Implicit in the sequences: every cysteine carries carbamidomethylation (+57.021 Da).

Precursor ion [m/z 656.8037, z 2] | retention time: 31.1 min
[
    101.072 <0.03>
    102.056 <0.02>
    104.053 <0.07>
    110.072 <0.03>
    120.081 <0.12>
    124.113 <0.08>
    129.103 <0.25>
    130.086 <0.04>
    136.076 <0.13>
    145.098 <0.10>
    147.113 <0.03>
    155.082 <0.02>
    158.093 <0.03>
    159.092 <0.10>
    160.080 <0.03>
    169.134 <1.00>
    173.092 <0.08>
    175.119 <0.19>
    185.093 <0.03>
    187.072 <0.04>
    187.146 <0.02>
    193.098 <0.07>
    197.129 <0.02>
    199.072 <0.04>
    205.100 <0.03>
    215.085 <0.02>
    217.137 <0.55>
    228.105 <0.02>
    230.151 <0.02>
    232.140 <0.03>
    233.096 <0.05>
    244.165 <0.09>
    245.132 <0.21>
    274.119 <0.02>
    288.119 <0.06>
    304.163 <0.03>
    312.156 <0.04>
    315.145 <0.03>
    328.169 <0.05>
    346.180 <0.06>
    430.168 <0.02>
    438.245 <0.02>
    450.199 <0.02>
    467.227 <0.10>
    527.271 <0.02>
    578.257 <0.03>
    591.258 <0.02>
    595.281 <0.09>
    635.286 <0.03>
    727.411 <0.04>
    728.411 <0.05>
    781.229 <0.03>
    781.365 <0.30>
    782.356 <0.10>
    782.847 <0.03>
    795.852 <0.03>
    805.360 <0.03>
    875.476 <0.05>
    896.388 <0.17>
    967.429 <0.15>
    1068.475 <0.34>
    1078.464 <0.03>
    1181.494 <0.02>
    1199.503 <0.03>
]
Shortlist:
- LMTADWQYER [0.99]
PTMs: none; Precursor mass error: +0.8 ppm; Backbone bonds with an ion: 8 of 9; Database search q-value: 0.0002; Precursor neutral mass: 1311.593 Da; Residues whose order the peaks leave open: L1-M2
Interpreted peaks: 101.072 -> Imm-Q, 102.056 -> Imm-E, 104.053 -> Imm-M, 136.076 -> Imm-Y, 145.098 -> internal TA-CO, 155.082 -> internal TA-H2O, 158.093 -> y1-NH3, 159.092 -> Imm-W, 173.092 -> internal TA, 175.119 -> y1, 187.072 -> internal AD, 205.100 -> internal MT-CO, 215.085 -> internal MT-H2O, 217.137 -> a2, 233.096 -> internal MT, 245.132 -> b2, 288.119 -> internal TAD, 304.163 -> y2, 315.145 -> internal WQ, 328.169 -> b3-H2O, 346.180 -> b3, 450.199 -> y3-NH3, 467.227 -> y3, 578.257 -> y4-NH3, 591.258 -> y9-H2O^2+, 595.281 -> y4, 781.365 -> y5, 896.388 -> y6, 967.429 -> y7, 1068.475 -> y8

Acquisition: Origin (species): Salmo salar. Sample conditions: material: blood serum. enzyme=trypsin. Fragmentation: HCD; instrument: Q Exactive.